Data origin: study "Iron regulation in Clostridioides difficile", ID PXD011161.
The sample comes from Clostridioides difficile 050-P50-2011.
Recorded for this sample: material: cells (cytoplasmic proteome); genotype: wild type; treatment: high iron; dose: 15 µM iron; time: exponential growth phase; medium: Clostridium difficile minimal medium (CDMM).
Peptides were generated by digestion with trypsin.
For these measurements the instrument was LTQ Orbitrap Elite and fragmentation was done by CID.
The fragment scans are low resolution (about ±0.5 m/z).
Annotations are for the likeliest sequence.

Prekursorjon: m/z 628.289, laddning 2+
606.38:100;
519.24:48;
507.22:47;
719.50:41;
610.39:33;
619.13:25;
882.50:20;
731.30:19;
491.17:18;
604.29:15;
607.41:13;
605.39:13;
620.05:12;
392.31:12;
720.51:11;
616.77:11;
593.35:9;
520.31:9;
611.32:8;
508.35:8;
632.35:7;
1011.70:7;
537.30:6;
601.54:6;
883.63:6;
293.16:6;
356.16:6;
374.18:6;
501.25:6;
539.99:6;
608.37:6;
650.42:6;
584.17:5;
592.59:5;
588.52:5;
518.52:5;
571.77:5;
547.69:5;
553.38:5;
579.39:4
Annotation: 356.16: b3-H2O, 374.18: b3, 392.31: y4, 507.22: y5, 508.35: y5 isotope, 519.24: b4-H2O, 520.31: b4-H2O isotope, 537.30: b4, 588.52: y6-H2O, 606.38: y6, 607.41: y6 isotope, 619.13: precursor-H2O++, 632.35: b5-H2O, 650.42: b5, 719.50: y7, 720.51: y7 isotope, 731.30: b6-H2O, 882.50: y8, 883.63: y8 isotope, 1011.70: y9
Proposed sequence: EDEYIVDGSTK
Confidence: 0.99
Bonds covered: 6 of 10 | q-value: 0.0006